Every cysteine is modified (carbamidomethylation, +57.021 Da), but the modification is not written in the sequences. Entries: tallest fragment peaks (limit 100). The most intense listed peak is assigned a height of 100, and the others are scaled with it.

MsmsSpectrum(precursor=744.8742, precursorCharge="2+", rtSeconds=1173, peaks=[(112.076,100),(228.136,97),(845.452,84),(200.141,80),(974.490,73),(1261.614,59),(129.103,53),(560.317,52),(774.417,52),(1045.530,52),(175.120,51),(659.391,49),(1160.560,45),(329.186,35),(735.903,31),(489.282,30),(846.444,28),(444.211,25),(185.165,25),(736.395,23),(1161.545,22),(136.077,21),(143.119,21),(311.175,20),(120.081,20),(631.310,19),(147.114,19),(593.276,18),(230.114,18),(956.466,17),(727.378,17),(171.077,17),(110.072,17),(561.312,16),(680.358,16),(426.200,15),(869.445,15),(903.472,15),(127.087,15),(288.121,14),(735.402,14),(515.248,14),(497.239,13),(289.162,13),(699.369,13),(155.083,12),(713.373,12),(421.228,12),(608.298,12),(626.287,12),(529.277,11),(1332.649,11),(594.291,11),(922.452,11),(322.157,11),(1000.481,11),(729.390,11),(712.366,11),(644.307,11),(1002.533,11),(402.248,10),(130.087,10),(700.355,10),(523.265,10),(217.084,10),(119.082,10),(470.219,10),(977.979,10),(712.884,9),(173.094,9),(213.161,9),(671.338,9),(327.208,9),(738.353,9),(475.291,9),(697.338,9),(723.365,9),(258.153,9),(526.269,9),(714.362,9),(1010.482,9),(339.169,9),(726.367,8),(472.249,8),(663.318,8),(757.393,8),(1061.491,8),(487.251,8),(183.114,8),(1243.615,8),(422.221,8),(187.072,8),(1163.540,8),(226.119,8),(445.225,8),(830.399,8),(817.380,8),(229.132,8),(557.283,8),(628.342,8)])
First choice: K(fo)ATDAEADVASLNR
Certainty: 0.75
Runners-up: (fo)-KATDAEADVASLNR 0.15
Positional isomers that this scan does not fully resolve.
Fragment annotation (top candidate): [(129.103, "a1"), (155.083, "internal AT-H2O"), (173.094, "internal AT"), (175.120, "y1"), (187.072, "internal DA"), (200.141, "a2"), (217.084, "internal TD"), (228.136, "b2"), (288.121, "internal ATD"), (289.162, "y2"), (311.175, "b3-H2O"), (329.186, "b3"), (402.248, "y3"), (426.200, "b4-H2O"), (444.211, "b4"), (472.249, "y4-NH3"), (487.251, "a5"), (489.282, "y4"), (497.239, "b5-H2O"), (515.248, "b5"), (523.265, "y10++"), (560.317, "y5"), (626.287, "b6-H2O"), (631.310, "y12++"), (659.391, "y6"), (757.393, "y7-NH3"), (774.417, "y7"), (845.452, "y8"), (974.490, "y9"), (1000.481, "b10"), (1045.530, "y10"), (1160.560, "y11"), (1243.615, "y12-H2O"), (1261.614, "y12"), (1332.649, "y13")]

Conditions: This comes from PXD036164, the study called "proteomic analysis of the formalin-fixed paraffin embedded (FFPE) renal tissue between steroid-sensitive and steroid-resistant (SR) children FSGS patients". The sample was taken from Homo sapiens. Sample details: material: kidney biopsy, formalin-fixed paraffin-embedded; clinical group: focal segmental glomerulosclerosis (children). Proteins were digested with trypsin. Measured on Q Exactive HF (HCD).